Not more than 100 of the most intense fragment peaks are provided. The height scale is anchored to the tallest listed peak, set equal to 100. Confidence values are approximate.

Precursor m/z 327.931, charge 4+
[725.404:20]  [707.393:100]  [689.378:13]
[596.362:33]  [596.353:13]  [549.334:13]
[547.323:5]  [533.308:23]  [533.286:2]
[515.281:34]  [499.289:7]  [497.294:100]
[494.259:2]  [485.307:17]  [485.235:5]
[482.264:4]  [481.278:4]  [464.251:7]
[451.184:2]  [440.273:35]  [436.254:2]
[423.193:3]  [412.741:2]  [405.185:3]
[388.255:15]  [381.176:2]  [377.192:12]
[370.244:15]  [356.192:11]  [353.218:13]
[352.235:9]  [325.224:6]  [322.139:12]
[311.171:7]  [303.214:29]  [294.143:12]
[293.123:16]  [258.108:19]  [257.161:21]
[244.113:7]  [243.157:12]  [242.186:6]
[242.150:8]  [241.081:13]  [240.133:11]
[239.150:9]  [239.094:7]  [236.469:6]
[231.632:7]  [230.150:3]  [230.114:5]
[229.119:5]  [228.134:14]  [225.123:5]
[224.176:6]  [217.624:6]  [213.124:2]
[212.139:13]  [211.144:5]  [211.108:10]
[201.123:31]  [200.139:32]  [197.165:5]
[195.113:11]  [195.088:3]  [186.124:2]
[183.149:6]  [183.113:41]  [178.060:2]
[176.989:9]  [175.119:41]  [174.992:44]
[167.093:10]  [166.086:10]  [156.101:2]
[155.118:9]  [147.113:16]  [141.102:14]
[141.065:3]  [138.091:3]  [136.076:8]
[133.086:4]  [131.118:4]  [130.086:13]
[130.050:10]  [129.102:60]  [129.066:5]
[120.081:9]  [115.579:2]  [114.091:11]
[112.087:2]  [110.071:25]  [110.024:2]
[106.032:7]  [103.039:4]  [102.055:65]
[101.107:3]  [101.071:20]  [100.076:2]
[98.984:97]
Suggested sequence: NIQEVEVGHKR - 0.99
Mods: none
Calculated monoisotopic mass: 1307.6946 Da
Bonds covered: 9 of 10
Protein match: Phosphoglycerate kinase (pgk, A0ABD7CDI2)
Location: 13-23
Protein's organism: Helicobacter pylori
Precursor neutral mass: 1307.695 Da
Order not shown by the fragments: N1-I2
Marked peaks:
* 175.119 = y1
* 303.214 = y2
* 440.273 = y3
* 497.294 = y4
* 596.362 = y5
* 725.404 = y6
* 412.741 = y7²⁺
* 228.134 = b2
* 356.192 = b3
* 485.235 = b4
* 707.393 = y6-H2O
* 211.108 = b2-NH3
* 200.139 = a2
* 101.071 = immonium Q
* 101.107 = immonium K
* 102.055 = immonium E
* 110.071 = immonium H
* 112.087 = immonium R-NH3
Probable second peptide in the scan: KIQEPLQK (3+, m/z 328.53): y1 147.113, b2 242.186, b3 370.244, y3 388.255, y4 485.307, b4 499.289

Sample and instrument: Sample details: organism: Helicobacter pylori. The protein sample was treated with trypsin for digestion.